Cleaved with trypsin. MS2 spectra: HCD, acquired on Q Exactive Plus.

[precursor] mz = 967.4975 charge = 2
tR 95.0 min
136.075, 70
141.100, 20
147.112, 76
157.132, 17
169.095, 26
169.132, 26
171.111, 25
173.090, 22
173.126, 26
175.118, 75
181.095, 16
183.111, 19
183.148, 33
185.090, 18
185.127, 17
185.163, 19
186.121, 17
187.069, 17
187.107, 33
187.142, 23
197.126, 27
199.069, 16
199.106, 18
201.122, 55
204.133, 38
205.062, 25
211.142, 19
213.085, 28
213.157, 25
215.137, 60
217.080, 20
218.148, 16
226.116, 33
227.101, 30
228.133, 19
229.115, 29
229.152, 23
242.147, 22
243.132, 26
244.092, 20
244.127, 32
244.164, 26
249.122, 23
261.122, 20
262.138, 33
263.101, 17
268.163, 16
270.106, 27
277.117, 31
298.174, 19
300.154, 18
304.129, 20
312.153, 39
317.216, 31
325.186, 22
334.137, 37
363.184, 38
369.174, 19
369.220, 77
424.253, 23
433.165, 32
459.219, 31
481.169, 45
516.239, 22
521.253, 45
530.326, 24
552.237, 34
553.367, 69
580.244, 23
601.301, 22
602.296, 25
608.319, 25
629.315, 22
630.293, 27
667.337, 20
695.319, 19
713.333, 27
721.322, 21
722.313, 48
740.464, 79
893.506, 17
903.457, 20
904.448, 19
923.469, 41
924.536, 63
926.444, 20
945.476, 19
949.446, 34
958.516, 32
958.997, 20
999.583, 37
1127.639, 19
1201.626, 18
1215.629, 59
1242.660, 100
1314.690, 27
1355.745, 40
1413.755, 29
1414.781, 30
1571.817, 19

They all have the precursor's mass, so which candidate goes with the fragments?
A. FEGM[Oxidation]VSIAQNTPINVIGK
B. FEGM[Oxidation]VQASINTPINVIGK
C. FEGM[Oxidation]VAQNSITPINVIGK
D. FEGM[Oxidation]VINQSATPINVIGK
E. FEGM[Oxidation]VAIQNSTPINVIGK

The answer is D. Matches among the b and y ions: 9 for A, 9 for B, 9 for C, 11 for D and 9 for E.

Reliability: fairly confident
Peaks accounted for: 147.112 (y1), 186.121 (y2-H2O), 187.107 (y2-NH3), 204.133 (y2), 249.122 (a2), 277.117 (b2), 317.216 (y3), 334.137 (b3), 481.169 (b4), 516.239 (b5-CH4SO), 530.326 (y5), 580.244 (b5), 740.464 (y7), 958.997 (precursor-NH3^2+), 999.583 (y10), 1127.639 (y11)